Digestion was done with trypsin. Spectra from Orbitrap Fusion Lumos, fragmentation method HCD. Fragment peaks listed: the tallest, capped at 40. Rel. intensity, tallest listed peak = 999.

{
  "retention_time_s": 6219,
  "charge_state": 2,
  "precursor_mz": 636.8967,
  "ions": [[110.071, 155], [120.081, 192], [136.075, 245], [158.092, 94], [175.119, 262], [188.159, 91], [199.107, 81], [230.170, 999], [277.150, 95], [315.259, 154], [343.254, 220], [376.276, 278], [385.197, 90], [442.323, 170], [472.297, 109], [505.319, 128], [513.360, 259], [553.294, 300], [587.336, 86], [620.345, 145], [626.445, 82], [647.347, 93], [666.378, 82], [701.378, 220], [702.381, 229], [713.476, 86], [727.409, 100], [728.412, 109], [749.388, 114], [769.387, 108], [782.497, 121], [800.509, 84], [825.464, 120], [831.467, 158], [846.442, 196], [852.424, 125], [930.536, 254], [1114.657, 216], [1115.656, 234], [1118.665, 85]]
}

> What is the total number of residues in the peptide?
Residue count: 10.

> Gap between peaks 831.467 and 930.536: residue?
Here the gap is 99.069, a match for valine (V) with its residue mass of 99.068.

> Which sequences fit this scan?
1. [+229.1629]-IVAISSIQGR (prob. 99%)

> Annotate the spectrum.
175.12: y1, 647.35: y6, 831.47: y8, 930.54: y9, 343.25: b1, 442.32: b2, 513.36: b3, 626.45: b4, 713.48: b5, 800.51: b6, 158.09: y1-NH3, 782.50: b6-H2O, 315.26: a1, 230.17: cleaved tag